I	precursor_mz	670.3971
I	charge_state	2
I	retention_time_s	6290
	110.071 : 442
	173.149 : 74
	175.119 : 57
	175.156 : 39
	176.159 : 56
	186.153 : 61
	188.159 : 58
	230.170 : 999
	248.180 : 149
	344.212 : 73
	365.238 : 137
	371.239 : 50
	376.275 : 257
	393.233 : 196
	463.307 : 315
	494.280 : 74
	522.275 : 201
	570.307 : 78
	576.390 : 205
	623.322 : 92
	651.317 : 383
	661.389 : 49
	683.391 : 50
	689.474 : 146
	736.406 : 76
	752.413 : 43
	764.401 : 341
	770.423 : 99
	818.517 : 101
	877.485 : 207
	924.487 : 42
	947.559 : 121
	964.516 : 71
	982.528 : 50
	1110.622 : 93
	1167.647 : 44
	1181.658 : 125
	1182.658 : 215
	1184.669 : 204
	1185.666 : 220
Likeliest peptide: (tmt)-YEELLSK(tmt)
Chance of being right: 99%
Calculated mass: 1338.7801 Da
Intensity explained: 63%
Bond coverage: 6 of 6
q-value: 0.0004
Taxon: Mus musculus
Residues the ladder does not order: none
Fragment ions: 230.170 cleaved tag | 365.238 a(1) | 376.275 y(1) | 393.233 b(1) | 463.307 y(2) | 494.280 a(2) | 522.275 b(2) | 576.390 y(3) | 623.322 a(3) | 651.317 b(3) | 661.389 parent-H2O++ | 689.474 y(4) | 736.406 a(4) | 764.401 b(4) | 818.517 y(5) | 877.485 b(5) | 947.559 y(6) | 964.516 b(6)

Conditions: The sample analysed here came from Mus musculus. Sample conditions: material: primary lung fibroblasts; tmt channels: control, hypoosmotic, hyperosmotic, low temperature, high temperature (duplicates) mixed in one run. The proteins were cleaved with trypsin. These are HCD spectra acquired on Q Exactive.